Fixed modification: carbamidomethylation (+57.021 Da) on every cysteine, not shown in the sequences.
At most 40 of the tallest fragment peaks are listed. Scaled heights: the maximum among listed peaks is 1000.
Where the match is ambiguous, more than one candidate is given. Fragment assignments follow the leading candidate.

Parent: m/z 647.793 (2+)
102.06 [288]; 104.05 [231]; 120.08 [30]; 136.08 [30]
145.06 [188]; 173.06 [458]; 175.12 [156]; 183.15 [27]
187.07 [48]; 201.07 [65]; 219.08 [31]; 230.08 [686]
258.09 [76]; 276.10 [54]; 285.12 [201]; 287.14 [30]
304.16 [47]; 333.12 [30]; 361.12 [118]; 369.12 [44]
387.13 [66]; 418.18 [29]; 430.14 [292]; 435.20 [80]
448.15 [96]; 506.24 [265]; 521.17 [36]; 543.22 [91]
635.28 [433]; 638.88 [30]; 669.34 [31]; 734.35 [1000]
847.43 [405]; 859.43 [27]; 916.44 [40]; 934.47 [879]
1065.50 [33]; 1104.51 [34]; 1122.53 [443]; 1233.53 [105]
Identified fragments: immonium E 102.06; immonium M 104.05; a1 145.06; b1 173.06; y1 175.12; MS-H2O internal 201.07; MS internal 219.08; b2 230.08; GMS-H2O internal 258.09; GMS internal 276.10; y2-NH3 287.14; y2 304.16; a3 333.12; b3 361.12; y3-NH3 418.18; b4-H2O 430.14; y3 435.20; b4 448.15; y4 506.24; b5-H2O 543.22; y5 635.28; y6 734.35; y7 847.43; y8 934.47; y9 1065.50; y10-H2O 1104.51; y10 1122.53
Proposed peptides:
* (carb)-EGMSIVEAMER (prob. 90%)
PTMs: carbamylation on the N-terminus; Molecular formula: C51H87N15O20S2; Calculated monoisotopic mass: 1293.5693 Da; Backbone bonds with an ion: 10 of 10; Observed mass: 1293.571 Da

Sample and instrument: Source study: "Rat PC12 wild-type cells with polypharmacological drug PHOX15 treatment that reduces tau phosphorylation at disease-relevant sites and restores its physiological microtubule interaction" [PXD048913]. This sample is of Rattus norvegicus origin. Protein cleavage by trypsin. For these measurements the instrument was Q Exactive.